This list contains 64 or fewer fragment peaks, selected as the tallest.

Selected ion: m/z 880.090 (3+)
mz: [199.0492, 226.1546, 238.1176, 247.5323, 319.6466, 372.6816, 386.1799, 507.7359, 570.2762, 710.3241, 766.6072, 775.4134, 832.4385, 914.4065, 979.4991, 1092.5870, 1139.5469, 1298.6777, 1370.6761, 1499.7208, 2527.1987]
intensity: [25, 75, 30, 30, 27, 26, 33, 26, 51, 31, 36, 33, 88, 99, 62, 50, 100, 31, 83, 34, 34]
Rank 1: RNDYLLGFLYDEPKGEQFYDR 0.90
Modified residues: none | Chemical formula: C121H172N30O37 | Calculated monoisotopic mass: 2637.2500 Da | Explained intensity: 74% | From protein: Secreted phosphoprotein 24 (Spp2, Q62740) | Measured neutral mass: 2637.248 Da
What each peak is: 1139.55 (y9), 914.41 (y7), 832.44 (b7), 1370.68 (b11), 226.15 (int PK), 979.50 (b8), 570.28 (y9^2+), 1092.59 (b9), 1499.72 (b12), 775.41 (b6), 386.18 (b3), 710.32 (y5-H2O)

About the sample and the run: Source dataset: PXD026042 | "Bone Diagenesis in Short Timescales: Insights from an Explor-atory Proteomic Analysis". Sample species: Rattus rattus. Recorded for this sample: material: limb bone; extract: acid-insoluble guanidine hydrochloride extract. The peptides result from digestion with trypsin. Analysis was carried out on Q Exactive HF.